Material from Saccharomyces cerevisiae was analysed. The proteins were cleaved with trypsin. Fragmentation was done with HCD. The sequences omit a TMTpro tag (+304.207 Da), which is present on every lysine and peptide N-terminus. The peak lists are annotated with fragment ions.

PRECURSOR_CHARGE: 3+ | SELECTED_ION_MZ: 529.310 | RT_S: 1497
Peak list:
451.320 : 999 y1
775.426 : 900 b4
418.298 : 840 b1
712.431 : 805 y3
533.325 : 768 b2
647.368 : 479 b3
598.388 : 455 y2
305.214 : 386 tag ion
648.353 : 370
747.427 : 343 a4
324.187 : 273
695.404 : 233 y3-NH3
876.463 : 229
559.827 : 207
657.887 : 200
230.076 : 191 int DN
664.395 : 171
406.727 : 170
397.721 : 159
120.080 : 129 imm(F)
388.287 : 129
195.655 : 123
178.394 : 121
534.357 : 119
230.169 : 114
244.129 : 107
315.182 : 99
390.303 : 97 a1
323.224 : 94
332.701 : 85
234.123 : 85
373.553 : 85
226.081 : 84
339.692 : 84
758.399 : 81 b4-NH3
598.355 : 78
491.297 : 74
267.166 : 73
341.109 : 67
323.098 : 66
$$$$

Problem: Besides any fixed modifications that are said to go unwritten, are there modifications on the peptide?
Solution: No, none.

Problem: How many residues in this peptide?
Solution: It has 8 residues.

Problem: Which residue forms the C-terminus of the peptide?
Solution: K = lysine.

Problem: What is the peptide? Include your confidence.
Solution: LDNQVNFK
How sure: very strong
Not ruled out: none in contention

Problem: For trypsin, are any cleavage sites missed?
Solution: None.